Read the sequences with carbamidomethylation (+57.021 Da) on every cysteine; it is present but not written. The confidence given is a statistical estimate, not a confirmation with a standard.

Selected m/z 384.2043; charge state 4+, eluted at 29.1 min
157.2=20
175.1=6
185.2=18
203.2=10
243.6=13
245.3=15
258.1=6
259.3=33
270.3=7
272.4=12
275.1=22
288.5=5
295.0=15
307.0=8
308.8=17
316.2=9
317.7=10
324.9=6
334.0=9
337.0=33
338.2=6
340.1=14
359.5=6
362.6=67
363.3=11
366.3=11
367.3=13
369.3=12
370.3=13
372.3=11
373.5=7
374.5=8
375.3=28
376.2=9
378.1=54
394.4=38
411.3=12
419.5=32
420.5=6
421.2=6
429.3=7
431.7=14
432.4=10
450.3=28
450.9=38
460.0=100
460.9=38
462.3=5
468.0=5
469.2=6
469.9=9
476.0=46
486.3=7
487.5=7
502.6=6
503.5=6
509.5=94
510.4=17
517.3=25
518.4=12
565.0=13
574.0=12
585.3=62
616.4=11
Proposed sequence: HHLEVMDELVRR, 0.99
Formula: C65H108N22O19S
Precursor mass error: -0.1 ppm
Share of listed intensity explained: 36%
Bonds covered: 8 of 11
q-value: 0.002
Protein match: Beta-glucuronidase (Gusb, P06760)
Location: 421-432
Species: Rattus norvegicus
Observed mass: 1532.788 Da
Order not shown by the fragments: L9-R11
Ion assignments: y1 at 175.1, b4²⁺ at 259.3, y4²⁺ at 272.4, b2 at 275.1, b5²⁺ at 308.8, y5²⁺ at 337.0, b3-H2O at 370.3, b6²⁺ at 374.5, y6²⁺ at 394.4, b7²⁺ at 431.7, y7²⁺ at 460.0, y8²⁺ at 509.5, b4 at 517.3, y9²⁺ at 574.0, b5 at 616.4

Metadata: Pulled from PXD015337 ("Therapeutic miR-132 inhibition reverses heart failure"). Organism(s): Rattus norvegicus. Sample details: material: neonatal rat cardiomyocytes, membrane protein fraction. Digestion was done with trypsin. Data acquired on Orbitrap Fusion Lumos. MS2 resolution: low (0.5 m/z tolerance).